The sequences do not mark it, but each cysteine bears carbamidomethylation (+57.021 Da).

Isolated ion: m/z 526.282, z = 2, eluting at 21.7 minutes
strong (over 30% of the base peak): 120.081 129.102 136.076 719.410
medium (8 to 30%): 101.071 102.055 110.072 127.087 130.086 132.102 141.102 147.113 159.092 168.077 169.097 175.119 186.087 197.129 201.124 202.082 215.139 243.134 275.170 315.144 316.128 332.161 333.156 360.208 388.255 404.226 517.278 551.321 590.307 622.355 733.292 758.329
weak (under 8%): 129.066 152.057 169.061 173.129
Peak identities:
101.07  a1
120.08  imm. F
129.07  int. GA
129.10  y1-18
130.09  y1-17
136.08  imm. Y
141.10  int. PA-28
147.11  y1
168.08  b2-18
169.06  b2-17
169.10  int. PA
186.09  b2
201.12  y2-17
275.17  y3
315.14  b3-18
316.13  b3-17
332.16  int. PAY
333.16  b3
360.21  y7(2+)
388.26  y4
517.28  prec-18(2+)
551.32  y5
622.36  y6
719.41  y7
Possible sequences:
1. QGFPAYLGAK | 99%
Modified residues: none | Calculated mass: 1050.5498 Da | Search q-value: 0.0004 | Termini: one end was not made by the enzyme | Order not shown by the fragments: Q1-G2, G8-A9

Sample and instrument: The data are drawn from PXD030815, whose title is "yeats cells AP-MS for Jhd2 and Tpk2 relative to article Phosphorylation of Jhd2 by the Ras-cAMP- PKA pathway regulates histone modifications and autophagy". The sample under study is from Saccharomyces cerevisiae. Sample details: material: affinity-purified protein complexes from cell lysate; medium: YPD rich medium; time: grown to OD600 1.0; extract: anti-FLAG or IgG bead affinity purification, on-bead trypsin digest. The proteins were cleaved with trypsin. These are HCD spectra acquired on Q Exactive HF.